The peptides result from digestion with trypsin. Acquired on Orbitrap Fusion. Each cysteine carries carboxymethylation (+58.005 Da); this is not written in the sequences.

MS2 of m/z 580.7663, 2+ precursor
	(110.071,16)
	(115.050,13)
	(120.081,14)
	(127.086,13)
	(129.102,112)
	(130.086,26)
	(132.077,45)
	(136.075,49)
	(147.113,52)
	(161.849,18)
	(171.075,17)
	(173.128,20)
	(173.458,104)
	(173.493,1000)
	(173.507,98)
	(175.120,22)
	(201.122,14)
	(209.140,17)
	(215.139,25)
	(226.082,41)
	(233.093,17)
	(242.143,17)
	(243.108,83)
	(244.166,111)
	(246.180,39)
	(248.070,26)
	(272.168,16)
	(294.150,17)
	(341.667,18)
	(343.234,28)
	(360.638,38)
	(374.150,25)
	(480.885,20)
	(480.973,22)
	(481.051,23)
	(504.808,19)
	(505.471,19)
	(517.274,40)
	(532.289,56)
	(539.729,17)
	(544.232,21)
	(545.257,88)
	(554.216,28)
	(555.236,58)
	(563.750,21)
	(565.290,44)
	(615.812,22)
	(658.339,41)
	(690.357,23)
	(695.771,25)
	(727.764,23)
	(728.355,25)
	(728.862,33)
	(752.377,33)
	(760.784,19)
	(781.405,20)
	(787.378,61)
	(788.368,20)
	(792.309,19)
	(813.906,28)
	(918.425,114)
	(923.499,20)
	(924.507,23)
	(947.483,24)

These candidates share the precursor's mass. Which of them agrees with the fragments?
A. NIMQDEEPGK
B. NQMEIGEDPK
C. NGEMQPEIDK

B - NQMEIGEDPK. Matching b and y ions: 1 for A, 8 for B and 1 for C.

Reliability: 99%
Ions assigned: y1-18 = 129.102 | y1-17 = 130.086 | y1 = 147.113 | b2-17 = 226.082 | b2 = 243.108 | y2 = 244.166 | b3 = 374.150 | y5 = 545.257 | y6 = 658.339 | y7 = 787.378 | y8 = 918.425